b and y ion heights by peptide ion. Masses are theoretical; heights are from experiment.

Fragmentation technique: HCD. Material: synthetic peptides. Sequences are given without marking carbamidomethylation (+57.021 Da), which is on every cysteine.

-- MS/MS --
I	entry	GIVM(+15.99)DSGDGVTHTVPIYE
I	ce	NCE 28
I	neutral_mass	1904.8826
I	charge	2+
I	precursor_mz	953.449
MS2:
148.06  5 [y1],
171.11  13 [b2],
270.18  18 [b3],
311.12  89 [y2],
417.22  9 [b4],
424.21  4 [y3],
521.26  100 [y4],
532.24  4 [b5],
593.26  1 [b12 2+],
619.28  3 [b6],
620.33  3 [y5],
643.79  4 [b13 2+],
693.32  6 [b14 2+],
741.85  8 [b15 2+],
745.34  2 [y14 2+],
791.32  2 [b8],
798.39  5 [b16 2+],
858.44  3 [y7],
868.40  1 [y16 2+],
879.92  1 [b17 2+],
947.41  3 [b10],
959.48  4 [y8],
1048.46  2 [b11],
1115.57  5 [y10],
1185.52  3 [b12],
1230.60  2 [y11],
1286.57  10 [b13],
1287.62  9 [y12],
1374.65  6 [y13],
1385.64  39 [b14],
1489.68  9 [y14],
1595.77  7 [b16],
1636.72  5 [y15]

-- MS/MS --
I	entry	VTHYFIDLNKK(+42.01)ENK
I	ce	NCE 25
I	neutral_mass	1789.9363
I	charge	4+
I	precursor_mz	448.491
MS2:
147.11  3 [y1],
201.12  6 [b2],
261.16  6 [y2],
338.18  4 [b3],
344.70  1 [y5 2+],
381.88  1 [y9 3+],
401.72  9 [y6 2+],
438.72  3 [b7 2+],
458.27  18 [y7 2+],
485.26  1 [y11 3+],
501.25  6 [b4],
515.78  67 [y8 2+],
530.95  12 [y12 3+],
560.30  5 [y4],
564.63  100 [y13 3+],
572.32  23 [y9 2+],
645.86  8 [y10 2+],
648.31  19 [b5],
688.40  4 [y5],
727.39  27 [y11 2+],
802.44  4 [y6],
876.43  2 [b7],
915.53  1 [y7],
1030.55  1 [y8]

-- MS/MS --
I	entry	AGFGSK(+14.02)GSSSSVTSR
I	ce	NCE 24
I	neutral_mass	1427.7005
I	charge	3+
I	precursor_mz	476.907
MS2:
129.07  10 [b2],
175.12  1 [y1],
231.64  3 [y4 2+],
262.15  4 [y2],
275.15  3 [y5 2+],
276.13  5 [b3],
318.67  2 [y6 2+],
333.16  1 [b4],
353.68  2 [b8 2+],
363.20  34 [y3],
397.20  2 [b9 2+],
462.27  16 [y4],
484.23  2 [b11 2+],
505.27  3 [y10 2+],
548.78  9 [y11 2+],
549.30  21 [y5],
577.29  100 [y12 2+],
584.29  2 [b13 2+],
636.33  7 [y6],
650.83  61 [y13 2+],
679.34  72 [y14 2+],
706.35  3 [b8],
723.36  3 [y7],
793.38  5 [b9],
867.42  1 [y9],
880.42  4 [b10],
967.45  5 [b11]

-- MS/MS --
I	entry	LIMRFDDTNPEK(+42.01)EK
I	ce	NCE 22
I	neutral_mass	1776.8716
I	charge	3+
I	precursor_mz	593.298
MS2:
147.11  3 [y1],
227.18  19 [b2],
276.16  1 [y2],
336.68  58 [y5 2+],
393.70  8 [y6 2+],
444.23  3 [y7 2+],
446.22  2 [b7 2+],
446.26  2 [y3],
496.75  11 [b8 2+],
553.77  18 [b9 2+],
575.30  6 [y4],
672.36  100 [y5],
710.84  4 [y11 2+],
776.36  87 [y12 2+],
786.40  12 [y6],
832.90  11 [y13 2+],
887.45  2 [y7],
891.44  11 [b7],
992.49  21 [b8],
1106.53  25 [b9]

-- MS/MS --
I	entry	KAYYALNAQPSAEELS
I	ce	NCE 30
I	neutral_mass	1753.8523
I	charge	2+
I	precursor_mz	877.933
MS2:
106.05  5 [y1],
200.14  3 [b2],
219.13  19 [y2],
348.18  4 [y3],
363.20  7 [b3],
448.24  7 [b8 2+],
477.22  2 [y4],
512.27  6 [b9 2+],
526.27  11 [b4],
548.26  2 [y5],
560.79  3 [b10 2+],
597.30  17 [b5],
604.31  2 [b11 2+],
704.35  7 [b13 2+],
710.39  29 [b6],
732.34  47 [y7],
768.87  5 [b14 2+],
824.43  12 [b7],
825.41  5 [b15 2+],
860.40  6 [y8],
895.47  25 [b8],
1023.53  100 [b9],
1207.61  6 [b11],
1278.65  7 [b12],
1407.69  3 [b13],
1536.73  3 [b14]

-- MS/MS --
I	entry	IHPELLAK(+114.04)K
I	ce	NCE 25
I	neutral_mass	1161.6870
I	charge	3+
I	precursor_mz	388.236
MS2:
147.11  12 [y1],
230.65  5 [y3 2+],
251.15  68 [b2],
287.19  6 [y4 2+],
389.25  28 [y2],
456.78  22 [y7 2+],
460.29  100 [y3],
477.25  42 [b4],
525.31  7 [y8 2+],
573.37  26 [y4],
590.33  69 [b5],
686.46  8 [y5],
703.41  8 [b6],
815.50  5 [y6]

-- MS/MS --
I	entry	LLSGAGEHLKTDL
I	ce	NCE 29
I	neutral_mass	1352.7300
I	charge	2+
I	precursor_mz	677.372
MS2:
132.10  8 [y1],
227.18  48 [b2],
247.13  10 [y2],
314.21  7 [b3],
348.18  8 [y3],
442.27  3 [b5],
456.74  4 [y8 2+],
476.27  17 [y4],
520.77  12 [y10 2+],
554.31  9 [b11 2+],
564.29  84 [y11 2+],
589.36  5 [y5],
611.82  37 [b12 2+],
620.83  44 [y12 2+],
726.41  15 [y6],
765.39  10 [b8],
855.46  4 [y7],
878.47  10 [b9],
912.48  22 [y8],
983.52  12 [y9],
1006.57  12 [b10],
1040.54  16 [y10],
1127.57  100 [y11],
1240.65  6 [y12]

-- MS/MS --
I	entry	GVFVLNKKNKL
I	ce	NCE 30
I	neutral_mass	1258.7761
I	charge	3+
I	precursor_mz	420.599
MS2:
132.10  4 [y1],
157.10  22 [b2],
260.20  7 [y2],
304.17  4 [b3],
372.74  12 [y6 2+],
374.24  5 [y3],
429.28  57 [y7 2+],
478.82  47 [y8 2+],
502.33  9 [y4],
552.35  100 [y9 2+],
630.43  8 [y5],
744.47  20 [y6],
857.56  28 [y7],
956.63  1 [y8]

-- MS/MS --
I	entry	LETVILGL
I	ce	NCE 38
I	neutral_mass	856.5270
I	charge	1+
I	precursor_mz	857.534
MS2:
132.10  3 [y1],
189.12  6 [y2],
243.13  100 [b2],
302.21  6 [y3],
344.18  91 [b3],
443.25  21 [b4],
556.33  1 [b5]

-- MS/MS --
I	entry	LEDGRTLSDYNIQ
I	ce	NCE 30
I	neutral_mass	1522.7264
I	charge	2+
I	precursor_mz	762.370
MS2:
147.08  100 [y1],
243.13  29 [b2],
260.16  46 [y2],
358.16  2 [b3],
374.20  4 [y3],
494.24  5 [b9 2+],
537.27  2 [y4],
571.28  3 [b5],
575.77  8 [b10 2+],
632.79  33 [b11 2+],
672.33  4 [b6],
689.34  15 [b12 2+],
785.42  9 [b7],
872.45  7 [b8],
987.47  31 [b9],
1150.54  23 [b10],
1166.58  1 [y10],
1264.58  90 [b11],
1281.61  10 [y11],
1377.66  27 [b12]

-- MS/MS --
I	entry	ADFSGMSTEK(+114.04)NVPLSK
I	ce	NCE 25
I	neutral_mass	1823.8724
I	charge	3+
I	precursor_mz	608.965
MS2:
147.11  7 [y1],
187.07  33 [b2],
234.14  13 [y2],
334.14  8 [b3],
347.23  9 [y3],
421.17  7 [b4],
444.28  83 [y4],
450.27  9 [y7 2+],
514.79  3 [y8 2+],
543.35  7 [y5],
565.31  7 [y9 2+],
608.83  46 [y10 2+],
657.39  14 [y6],
674.35  10 [y11 2+],
702.86  62 [y12 2+],
746.38  100 [y13 2+],
819.91  95 [y14 2+],
877.42  28 [y15 2+],
899.53  10 [y7],
1028.57  6 [y8],
1129.62  5 [y9],
1216.65  9 [y10]

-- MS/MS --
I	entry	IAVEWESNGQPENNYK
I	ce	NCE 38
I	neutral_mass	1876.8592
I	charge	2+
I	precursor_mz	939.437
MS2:
147.11  14 [y1],
185.13  87 [b2],
284.20  21 [b3],
310.18  18 [y2],
413.24  8 [b4],
424.22  16 [y3],
538.26  24 [y4],
764.36  100 [y6],
949.44  9 [y8],
1063.48  5 [y9],
1150.51  10 [y10]

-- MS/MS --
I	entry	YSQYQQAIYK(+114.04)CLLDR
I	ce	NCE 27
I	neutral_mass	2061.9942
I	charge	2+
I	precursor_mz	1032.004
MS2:
175.12  13 [y1],
251.10  2 [b2],
290.15  13 [y2],
379.16  24 [b3],
403.23  12 [y3],
516.31  10 [y4],
542.22  14 [b4],
670.28  13 [b5],
676.34  35 [y5],
697.37  2 [y10 2+],
761.40  4 [y11 2+],
798.34  10 [b6],
842.93  17 [y12 2+],
869.38  18 [b7],
906.96  10 [y13 2+],
918.48  35 [y6],
950.47  12 [y14 2+],
982.46  18 [b8],
1081.55  100 [y7],
1145.53  5 [b9],
1194.63  56 [y8],
1265.67  68 [y9],
1387.66  5 [b10],
1393.73  54 [y10],
1521.78  31 [y11],
1660.78  2 [b12],
1684.85  14 [y12],
1888.89  2 [b14]

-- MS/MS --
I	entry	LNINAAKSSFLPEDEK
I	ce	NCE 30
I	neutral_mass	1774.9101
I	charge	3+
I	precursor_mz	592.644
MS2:
147.11  6 [y1],
228.13  56 [b2],
276.16  10 [y2],
309.14  9 [y5 2+],
341.22  11 [b3],
365.68  2 [y6 2+],
391.18  6 [y3],
439.22  1 [y7 2+],
520.22  4 [y4],
590.30  1 [y10 2+],
617.28  100 [y5],
661.34  3 [y12 2+],
718.36  14 [y13 2+],
730.36  19 [y6],
774.90  10 [y14 2+],
877.43  11 [y7],
964.46  12 [y8],
1046.56  4 [b10],
1051.49  21 [y9]